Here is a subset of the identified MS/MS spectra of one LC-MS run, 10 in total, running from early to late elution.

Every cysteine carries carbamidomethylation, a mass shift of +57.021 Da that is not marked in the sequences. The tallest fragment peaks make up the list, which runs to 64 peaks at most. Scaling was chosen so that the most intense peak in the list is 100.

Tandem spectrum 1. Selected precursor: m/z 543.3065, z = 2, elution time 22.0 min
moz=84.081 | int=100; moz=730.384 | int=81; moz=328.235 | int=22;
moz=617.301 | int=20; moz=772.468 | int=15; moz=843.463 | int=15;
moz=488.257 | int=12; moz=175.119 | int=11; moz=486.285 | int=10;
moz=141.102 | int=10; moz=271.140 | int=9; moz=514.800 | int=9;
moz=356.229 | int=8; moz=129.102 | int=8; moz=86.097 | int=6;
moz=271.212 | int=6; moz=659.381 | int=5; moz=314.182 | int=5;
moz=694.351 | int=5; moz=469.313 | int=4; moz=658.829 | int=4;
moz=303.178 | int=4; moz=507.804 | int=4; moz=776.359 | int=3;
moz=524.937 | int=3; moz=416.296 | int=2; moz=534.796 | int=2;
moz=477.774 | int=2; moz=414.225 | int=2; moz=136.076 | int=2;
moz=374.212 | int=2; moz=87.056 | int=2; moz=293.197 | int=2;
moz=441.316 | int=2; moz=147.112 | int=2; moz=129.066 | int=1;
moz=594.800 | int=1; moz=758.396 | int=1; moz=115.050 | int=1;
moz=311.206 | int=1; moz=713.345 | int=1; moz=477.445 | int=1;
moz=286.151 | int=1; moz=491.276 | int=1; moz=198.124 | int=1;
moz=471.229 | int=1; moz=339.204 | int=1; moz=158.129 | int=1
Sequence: K(gg)ILENAQR - 99%
Peak annotations: imm(L/I) 86.10; imm(N) 87.06; y1 175.12; y2-NH3 286.15; y2 303.18; a2 328.24; b2-NH3 339.20; b2 356.23; y3 374.21; a3 441.32; b3 469.31; y4-NH3 471.23; y4 488.26; precursor-NH3^2 534.80; y5 617.30; y6 730.38; y7 843.46

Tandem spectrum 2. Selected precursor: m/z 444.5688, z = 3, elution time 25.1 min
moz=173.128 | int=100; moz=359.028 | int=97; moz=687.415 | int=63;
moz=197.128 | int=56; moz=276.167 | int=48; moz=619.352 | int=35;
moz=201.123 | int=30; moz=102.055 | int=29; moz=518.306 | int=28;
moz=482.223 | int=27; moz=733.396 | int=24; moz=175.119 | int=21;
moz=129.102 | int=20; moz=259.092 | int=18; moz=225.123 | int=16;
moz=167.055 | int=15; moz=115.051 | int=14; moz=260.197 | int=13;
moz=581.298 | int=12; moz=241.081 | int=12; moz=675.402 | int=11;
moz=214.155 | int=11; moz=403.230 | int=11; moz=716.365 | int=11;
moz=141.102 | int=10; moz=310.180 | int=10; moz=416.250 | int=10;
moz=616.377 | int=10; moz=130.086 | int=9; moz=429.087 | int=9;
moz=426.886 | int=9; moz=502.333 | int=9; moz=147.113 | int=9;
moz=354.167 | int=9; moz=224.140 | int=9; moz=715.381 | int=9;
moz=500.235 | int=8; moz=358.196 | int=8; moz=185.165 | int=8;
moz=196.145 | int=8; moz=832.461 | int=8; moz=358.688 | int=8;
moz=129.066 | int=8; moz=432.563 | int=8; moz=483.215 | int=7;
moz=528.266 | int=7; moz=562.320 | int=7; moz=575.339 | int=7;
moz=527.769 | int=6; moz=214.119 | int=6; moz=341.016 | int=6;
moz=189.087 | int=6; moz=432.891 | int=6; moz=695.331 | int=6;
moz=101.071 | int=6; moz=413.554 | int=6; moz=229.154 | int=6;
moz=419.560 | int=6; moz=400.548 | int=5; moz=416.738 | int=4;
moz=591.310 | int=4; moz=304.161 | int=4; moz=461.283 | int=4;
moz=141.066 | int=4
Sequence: QLEEVNTK(gg)TR - 99%
Peak annotations: a1 101.07; imm(E) 102.06; y1 175.12; a2 214.16; b2-H2O 224.14; b2-NH3 225.12; y2 276.17; y4^2 310.18; b3-NH3 354.17; y5-H2O^2 358.20; y5-NH3^2 358.69; y6^2 416.74; b4-H2O 482.22; b4 500.24; y3 518.31; b5-H2O 581.30; y4 619.35; b6-H2O 695.33; y5-H2O 715.38; y5-NH3 716.37; y5 733.40; y6 832.46

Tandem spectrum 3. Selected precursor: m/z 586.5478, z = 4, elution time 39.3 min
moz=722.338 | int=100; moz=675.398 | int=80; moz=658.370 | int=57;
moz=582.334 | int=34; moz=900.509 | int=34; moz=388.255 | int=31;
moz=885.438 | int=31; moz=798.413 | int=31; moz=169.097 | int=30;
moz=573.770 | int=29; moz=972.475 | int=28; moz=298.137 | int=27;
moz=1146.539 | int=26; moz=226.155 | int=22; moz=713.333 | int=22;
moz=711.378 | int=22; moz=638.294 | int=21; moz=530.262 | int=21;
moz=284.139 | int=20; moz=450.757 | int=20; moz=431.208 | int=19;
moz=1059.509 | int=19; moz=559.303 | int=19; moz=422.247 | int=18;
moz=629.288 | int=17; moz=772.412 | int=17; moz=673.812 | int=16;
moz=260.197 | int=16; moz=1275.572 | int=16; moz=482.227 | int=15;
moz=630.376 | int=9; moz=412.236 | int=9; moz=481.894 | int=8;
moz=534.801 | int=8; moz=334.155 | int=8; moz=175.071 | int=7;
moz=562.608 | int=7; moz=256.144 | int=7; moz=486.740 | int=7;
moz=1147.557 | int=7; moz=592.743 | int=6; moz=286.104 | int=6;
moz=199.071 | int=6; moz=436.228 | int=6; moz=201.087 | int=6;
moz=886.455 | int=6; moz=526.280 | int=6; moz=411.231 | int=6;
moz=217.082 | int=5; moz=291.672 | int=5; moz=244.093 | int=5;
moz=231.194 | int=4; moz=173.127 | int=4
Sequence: KPWFVK(gg)PAESSSSSEGHGALK - 99%
Peak annotations: int(PA) 169.10; int(SS) 175.07; int(ES-H2O) 199.07; int(AE) 201.09; int(ES) 217.08; b2 226.16; int(PW-CO) 256.14; y2 260.20; int(PW) 284.14; y6^2 291.67; int(PAE) 298.14; int(WF) 334.16; y4 388.26; b3 412.24; int(PWF) 431.21; b6^2 450.76; y15^3 481.89; y10^2 486.74; y11^2 530.26; b8^2 534.80; b4 559.30; y16^3 562.61; y12^2 573.77; y6 582.33; y13-H2O^2 629.29; a5 630.38; y13^2 638.29; b5 658.37; y14^2 673.81; y7 711.38; y15-H2O^2 713.33; y15^2 722.34; int(PWFVK(gg)) 772.41; y8 798.41; y9 885.44; b6 900.51; y10 972.48; y11 1059.51; y12 1146.54; y13 1275.57

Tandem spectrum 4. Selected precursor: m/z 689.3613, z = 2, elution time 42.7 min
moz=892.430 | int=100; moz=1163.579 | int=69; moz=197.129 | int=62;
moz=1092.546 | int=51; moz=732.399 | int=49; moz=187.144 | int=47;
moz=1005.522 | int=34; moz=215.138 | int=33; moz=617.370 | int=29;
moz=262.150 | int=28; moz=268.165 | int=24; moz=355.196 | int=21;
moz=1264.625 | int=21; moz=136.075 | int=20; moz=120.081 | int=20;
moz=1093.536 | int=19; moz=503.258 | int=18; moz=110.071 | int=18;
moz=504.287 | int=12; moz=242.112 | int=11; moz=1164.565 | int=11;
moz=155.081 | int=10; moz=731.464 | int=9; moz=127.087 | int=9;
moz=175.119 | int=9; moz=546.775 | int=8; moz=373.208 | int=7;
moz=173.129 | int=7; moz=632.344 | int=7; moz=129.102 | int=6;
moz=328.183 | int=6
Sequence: ITASLCDLK(gg)SR - 99%
Peak annotations: y1 175.12; a2 187.14; b2-H2O 197.13; b2 215.14; y2 262.15; b3-H2O 268.17; b4-H2O 355.20; b4 373.21; y7^2 503.26; y3 504.29; y8^2 546.78; y4 617.37; y5 732.40; y6 892.43; y7 1005.52; y8 1092.55; y9 1163.58; y10 1264.63

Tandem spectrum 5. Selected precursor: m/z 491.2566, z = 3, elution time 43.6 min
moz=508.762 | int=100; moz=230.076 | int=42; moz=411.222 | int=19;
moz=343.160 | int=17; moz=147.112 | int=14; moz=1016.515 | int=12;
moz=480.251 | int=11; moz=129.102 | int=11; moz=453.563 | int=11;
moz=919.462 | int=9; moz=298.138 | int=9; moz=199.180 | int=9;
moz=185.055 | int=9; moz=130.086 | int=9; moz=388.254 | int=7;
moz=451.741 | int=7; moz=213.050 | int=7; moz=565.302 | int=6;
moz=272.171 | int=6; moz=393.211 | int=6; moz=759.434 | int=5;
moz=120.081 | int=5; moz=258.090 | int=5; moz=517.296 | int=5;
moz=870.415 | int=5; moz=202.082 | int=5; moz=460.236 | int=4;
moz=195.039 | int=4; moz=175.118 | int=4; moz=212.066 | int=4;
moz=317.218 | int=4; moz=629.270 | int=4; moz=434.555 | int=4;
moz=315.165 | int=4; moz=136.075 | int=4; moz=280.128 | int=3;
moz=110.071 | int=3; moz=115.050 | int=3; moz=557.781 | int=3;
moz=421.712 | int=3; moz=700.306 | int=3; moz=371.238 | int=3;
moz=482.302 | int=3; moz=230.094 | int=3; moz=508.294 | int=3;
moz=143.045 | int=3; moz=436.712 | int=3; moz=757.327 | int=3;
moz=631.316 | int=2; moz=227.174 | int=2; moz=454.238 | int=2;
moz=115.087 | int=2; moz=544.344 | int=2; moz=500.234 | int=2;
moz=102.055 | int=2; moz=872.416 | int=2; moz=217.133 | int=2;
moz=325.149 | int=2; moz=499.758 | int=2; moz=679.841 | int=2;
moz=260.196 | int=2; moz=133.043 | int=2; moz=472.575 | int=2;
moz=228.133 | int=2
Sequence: DNLIPCK(gg)EAGLK - 99%
Peak annotations: imm(E) 102.06; y1-H2O 129.10; y1-NH3 130.09; imm(C(cam)) 133.04; y1 147.11; int(LI-CO) 199.18; a2 202.08; b2-H2O 212.07; b2-NH3 213.05; int(LI) 227.17; int(NL) 228.13; b2 230.08; int(PC-CO) 230.09; int(PC) 258.09; y2 260.20; a3 315.17; y3 317.22; b3-H2O 325.15; b3 343.16; y4 388.25; y7^2 460.24; y8-H2O^2 499.76; y8^2 508.76; y5 517.30; y9^2 565.30; int(PCK(gg)E) 629.27; int(PCK(gg)EA) 700.31; int(PCK(gg)EAG) 757.33; y6 759.43; y7 919.46; y8 1016.52

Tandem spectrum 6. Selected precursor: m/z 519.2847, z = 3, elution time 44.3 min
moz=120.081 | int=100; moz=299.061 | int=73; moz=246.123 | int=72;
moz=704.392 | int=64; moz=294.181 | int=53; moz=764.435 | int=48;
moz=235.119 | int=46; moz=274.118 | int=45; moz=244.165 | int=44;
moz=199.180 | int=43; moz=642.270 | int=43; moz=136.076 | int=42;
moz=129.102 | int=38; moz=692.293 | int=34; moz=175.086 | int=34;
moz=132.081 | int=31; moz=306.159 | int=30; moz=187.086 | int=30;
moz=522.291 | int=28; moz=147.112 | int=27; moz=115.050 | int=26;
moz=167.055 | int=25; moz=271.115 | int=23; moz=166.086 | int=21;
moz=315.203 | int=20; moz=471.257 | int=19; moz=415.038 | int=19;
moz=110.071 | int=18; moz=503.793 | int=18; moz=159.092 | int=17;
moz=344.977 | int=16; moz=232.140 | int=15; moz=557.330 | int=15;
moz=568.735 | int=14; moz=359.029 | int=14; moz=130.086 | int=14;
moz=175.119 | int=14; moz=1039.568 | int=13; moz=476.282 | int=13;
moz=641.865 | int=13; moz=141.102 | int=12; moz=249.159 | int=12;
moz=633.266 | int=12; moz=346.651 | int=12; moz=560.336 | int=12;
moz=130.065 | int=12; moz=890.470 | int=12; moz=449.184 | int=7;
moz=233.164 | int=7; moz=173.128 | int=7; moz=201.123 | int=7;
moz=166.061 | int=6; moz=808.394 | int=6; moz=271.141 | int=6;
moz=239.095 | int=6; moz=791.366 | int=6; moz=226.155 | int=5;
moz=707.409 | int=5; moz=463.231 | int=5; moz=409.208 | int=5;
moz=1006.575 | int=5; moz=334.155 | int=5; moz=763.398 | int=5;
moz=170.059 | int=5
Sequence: SWYLK(gg)AQHIAPK - 99%
Peak annotations: imm(H) 110.07; y1-H2O 129.10; y1-NH3 130.09; imm(Y) 136.08; y1 147.11; imm(W) 159.09; y2-H2O 226.16; y2 244.17; a2 246.12; b2 274.12; y3 315.20; int(WYL) 463.23; y8^2 503.79; y9^2 560.34; y10^2 641.87; y7 764.44; y8 1006.58

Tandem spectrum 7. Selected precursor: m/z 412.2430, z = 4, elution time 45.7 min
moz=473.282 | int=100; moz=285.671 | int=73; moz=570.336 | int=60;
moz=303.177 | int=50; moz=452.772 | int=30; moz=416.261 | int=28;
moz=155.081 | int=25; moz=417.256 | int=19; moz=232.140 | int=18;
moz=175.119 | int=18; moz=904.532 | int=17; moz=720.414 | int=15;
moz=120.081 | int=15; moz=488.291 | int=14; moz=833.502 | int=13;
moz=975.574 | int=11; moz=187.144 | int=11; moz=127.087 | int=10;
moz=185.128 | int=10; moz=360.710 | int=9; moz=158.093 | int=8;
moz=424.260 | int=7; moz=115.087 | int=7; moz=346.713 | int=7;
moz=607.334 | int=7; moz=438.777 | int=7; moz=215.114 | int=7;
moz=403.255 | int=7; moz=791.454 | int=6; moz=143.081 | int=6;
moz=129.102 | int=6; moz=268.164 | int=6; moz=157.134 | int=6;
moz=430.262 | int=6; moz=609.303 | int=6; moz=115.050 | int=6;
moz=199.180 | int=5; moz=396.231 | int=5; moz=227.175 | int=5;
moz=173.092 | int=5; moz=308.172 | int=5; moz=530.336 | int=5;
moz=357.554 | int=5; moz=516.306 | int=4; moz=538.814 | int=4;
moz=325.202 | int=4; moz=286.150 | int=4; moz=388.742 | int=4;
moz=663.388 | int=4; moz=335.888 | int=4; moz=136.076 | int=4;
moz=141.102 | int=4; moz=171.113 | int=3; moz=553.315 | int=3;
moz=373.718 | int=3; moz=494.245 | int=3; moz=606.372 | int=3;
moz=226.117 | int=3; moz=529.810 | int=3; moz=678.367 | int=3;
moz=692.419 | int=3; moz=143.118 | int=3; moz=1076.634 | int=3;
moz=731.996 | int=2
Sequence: GK(gg)GHLLLAATPGLAGR - 99%
Peak annotations: int(AA-CO) 115.09; int(PG-CO) 127.09; int(AA) 143.08; int(GL-CO) 143.12; int(PG) 155.08; int(LA-CO) 157.13; y1-NH3 158.09; int(GL) 171.11; int(AT) 173.09; y1 175.12; int(LA) 185.13; int(LL-CO) 199.18; y2-NH3 215.11; int(LL) 227.18; y2 232.14; int(PGL) 268.16; y6^2 285.67; y3-NH3 286.15; y3 303.18; int(GHL) 308.17; b6^2 360.71; y4 416.26; b7^2 417.26; b8^2 452.77; y5 473.28; b9^2 488.29; b4 494.25; b10-H2O^2 529.81; b10^2 538.81; y6-NH3 553.32; y6 570.34; b5 607.33; b13-H2O^2 663.39; a6 692.42; b6 720.41; b7 833.50; b8 904.53; b9 975.57

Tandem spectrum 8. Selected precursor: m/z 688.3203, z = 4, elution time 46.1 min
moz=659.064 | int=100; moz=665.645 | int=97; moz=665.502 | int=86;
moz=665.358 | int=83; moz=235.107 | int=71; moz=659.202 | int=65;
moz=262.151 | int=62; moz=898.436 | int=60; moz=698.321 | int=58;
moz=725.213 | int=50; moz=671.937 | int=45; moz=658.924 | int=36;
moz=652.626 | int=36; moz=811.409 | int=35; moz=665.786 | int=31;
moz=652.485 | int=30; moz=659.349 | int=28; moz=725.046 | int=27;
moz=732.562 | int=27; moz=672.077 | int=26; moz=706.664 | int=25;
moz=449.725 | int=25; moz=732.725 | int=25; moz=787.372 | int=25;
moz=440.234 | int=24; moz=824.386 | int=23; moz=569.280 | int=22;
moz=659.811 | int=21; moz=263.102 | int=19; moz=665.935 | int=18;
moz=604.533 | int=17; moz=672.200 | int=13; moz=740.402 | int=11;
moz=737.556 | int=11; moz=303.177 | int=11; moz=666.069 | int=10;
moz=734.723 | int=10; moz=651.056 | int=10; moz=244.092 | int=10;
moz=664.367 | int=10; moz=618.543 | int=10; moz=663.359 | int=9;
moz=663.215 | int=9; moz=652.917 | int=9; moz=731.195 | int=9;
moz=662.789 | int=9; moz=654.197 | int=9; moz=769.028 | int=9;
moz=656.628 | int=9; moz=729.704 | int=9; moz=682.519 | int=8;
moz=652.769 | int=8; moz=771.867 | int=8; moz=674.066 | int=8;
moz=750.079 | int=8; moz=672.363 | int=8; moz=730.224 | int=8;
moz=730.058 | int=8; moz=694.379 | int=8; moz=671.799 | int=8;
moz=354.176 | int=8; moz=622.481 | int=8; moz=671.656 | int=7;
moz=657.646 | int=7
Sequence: DFQK(gg)CSQSLKQDCISLEEHQR - 95%; or DFQKCSQSLK(gg)QDCISLEEHQR - 5%
The doubt is over which residue is modified.
Peak annotations for the leading candidate: a2 235.11; b2 263.10; y2 303.18; y3 440.23; y7^2 449.73; y4 569.28; b10-H2O^2 659.81; y5 698.32; y17^3 706.66; y12^2 771.87; y18^3 787.37; y6 811.41; y7 898.44

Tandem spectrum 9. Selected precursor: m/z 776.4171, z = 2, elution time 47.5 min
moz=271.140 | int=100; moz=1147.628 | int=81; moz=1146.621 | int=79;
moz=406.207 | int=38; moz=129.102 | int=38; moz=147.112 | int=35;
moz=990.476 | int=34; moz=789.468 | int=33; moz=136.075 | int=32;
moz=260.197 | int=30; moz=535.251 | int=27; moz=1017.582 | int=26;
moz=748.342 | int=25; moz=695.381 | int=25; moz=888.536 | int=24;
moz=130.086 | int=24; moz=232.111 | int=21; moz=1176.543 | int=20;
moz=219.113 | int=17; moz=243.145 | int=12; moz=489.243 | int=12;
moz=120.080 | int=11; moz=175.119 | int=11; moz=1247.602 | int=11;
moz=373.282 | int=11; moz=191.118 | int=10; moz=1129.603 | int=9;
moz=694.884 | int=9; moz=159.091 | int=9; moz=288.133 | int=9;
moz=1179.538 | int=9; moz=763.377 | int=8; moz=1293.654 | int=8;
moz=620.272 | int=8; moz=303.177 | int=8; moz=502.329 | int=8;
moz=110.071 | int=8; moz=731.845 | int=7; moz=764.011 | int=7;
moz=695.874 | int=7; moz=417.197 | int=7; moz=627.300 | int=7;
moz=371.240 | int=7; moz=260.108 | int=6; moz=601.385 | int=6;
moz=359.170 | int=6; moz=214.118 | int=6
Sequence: YK(gg)EEVSTVELIK - 99%
Peak annotations: y1-H2O 129.10; y1-NH3 130.09; imm(Y) 136.08; y1 147.11; y2 260.20; y3 373.28; b2 406.21; int(EVST) 417.20; y4 502.33; b3 535.25; y5 601.39; y11^2 694.88; y7 789.47; y8 888.54; y9 1017.58; y10-NH3 1129.60; y10 1146.62; y10 iso1 1147.63; b9 1179.54

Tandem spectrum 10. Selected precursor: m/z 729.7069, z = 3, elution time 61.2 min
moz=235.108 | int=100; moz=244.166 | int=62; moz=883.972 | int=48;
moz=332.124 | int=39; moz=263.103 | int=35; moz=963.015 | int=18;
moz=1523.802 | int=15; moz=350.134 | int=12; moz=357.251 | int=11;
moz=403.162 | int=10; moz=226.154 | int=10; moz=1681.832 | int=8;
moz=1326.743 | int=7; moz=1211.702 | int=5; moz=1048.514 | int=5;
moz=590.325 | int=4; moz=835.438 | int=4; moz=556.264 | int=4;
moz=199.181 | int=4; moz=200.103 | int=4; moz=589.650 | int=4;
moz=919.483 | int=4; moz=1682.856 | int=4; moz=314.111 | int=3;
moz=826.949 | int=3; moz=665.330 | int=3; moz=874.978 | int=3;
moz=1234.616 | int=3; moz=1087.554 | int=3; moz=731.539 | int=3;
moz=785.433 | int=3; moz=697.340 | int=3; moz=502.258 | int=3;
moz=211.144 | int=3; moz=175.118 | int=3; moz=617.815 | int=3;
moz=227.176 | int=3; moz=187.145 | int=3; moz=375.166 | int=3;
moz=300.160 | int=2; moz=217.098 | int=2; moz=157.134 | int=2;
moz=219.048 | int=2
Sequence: DFSAPTLEDHFNK(gg)TILPK - 90%
Peak annotations: int(IL-CO) 199.18; int(LP) 211.14; y2-H2O 226.15; int(IL) 227.18; a2 235.11; y2 244.17; b2 263.10; b3-H2O 332.12; b3 350.13; y3 357.25; b4-H2O 403.16; int(PTLED) 556.26; y13-NH3^2 826.95; y13^2 835.44; y14-H2O^2 874.98; y14^2 883.97; y15^2 919.48; y16^2 963.02; y9 1211.70

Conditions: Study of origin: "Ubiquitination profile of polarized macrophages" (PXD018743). The sample was obtained from Mus musculus. Experimental condition: material: macrophages; treatment: vehicle (PBS); extract: K-ε-GG ubiquitin remnant peptide enrichment. Digestion was done with trypsin. Instrument: Q Exactive (fragmentation by HCD).